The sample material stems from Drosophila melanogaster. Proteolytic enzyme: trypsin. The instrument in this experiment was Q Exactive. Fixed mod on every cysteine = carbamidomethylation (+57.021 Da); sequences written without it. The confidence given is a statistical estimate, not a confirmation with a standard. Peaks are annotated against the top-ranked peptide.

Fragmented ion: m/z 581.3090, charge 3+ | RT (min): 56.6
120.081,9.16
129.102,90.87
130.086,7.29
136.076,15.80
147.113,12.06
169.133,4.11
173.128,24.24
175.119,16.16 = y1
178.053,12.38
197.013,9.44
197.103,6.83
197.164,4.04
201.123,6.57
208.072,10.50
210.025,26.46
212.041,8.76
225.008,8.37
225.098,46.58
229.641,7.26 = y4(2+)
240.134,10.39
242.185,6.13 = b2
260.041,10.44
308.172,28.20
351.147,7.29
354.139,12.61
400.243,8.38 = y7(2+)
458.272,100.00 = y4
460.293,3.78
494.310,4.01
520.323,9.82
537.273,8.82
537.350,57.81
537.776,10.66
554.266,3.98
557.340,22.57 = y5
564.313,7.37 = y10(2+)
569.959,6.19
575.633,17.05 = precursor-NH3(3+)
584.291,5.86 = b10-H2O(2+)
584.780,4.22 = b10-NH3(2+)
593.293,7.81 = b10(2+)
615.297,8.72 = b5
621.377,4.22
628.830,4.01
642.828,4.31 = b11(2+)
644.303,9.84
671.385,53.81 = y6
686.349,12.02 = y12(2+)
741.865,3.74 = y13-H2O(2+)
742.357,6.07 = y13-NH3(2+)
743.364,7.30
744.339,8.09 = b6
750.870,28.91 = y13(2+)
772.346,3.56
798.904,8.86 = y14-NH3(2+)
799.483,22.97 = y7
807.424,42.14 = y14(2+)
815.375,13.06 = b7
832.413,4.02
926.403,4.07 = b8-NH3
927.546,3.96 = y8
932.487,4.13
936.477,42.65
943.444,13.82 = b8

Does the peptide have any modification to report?
No reportable modification.

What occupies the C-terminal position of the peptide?
That is arginine (R).

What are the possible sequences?
  KLEEDEAQKNVPVSR, confident